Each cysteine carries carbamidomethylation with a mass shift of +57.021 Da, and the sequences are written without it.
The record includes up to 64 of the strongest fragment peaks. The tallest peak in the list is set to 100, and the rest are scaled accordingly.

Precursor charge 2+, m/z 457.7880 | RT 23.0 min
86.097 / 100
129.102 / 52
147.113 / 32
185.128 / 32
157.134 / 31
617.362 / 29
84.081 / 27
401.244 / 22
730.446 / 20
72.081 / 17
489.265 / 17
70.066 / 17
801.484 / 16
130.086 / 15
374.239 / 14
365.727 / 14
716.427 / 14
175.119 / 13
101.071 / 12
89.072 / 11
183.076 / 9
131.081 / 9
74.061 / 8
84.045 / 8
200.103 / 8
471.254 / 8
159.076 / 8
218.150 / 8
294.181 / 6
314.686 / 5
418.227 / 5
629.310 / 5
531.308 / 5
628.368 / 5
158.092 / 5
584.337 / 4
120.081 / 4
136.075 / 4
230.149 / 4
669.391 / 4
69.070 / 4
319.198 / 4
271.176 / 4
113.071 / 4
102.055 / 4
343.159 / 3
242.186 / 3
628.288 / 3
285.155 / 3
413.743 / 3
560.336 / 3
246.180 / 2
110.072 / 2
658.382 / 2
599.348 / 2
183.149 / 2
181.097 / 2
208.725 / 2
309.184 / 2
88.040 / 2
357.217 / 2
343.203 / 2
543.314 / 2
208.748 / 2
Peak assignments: 147.11 is y1 +K, 246.18 is y2 +V, 374.24 is y4 +AG, 489.27 is y5 +D, 617.36 is y6 +K, 309.18 is y6^2, 730.45 is y7 +I, 365.73 is y7^2, 801.48 is y8 +A, 401.24 is y8^2, 185.13 is b2 +IA, 669.39 is b7, 129.10 is y1-H2O, 130.09 is y1-NH3, 471.25 is y5-H2O, 599.35 is y6-H2O, 157.13 is a2, 242.19 is internal IK, 343.16 is internal DAGV, 72.08 is immonium V, 84.08 is immonium K-NH3, 86.10 is immonium L/I, 88.04 is immonium D
Leading candidate: IAIKDAGVK [secure, 99%]
Mass error: +1.9 ppm
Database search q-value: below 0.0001
Precursor neutral mass: 913.561 Da

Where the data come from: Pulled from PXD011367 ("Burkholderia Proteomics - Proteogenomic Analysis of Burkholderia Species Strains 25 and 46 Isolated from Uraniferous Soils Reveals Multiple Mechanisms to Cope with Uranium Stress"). Material from Burkholderia sp. H5.7(2011) was analysed. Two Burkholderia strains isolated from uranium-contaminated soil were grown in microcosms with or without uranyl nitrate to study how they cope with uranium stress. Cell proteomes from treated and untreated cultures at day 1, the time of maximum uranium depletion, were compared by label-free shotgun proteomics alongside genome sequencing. Conditions of this sample: strain: SRS-46; genome: SAMN08567954; material: cells; treatment: uranyl nitrate; dose: 1000 µM uranium; time: 1 day; medium: 4 M medium with 0.04% yeast extract. The peptides result from digestion with trypsin. Source instrument: Q Exactive.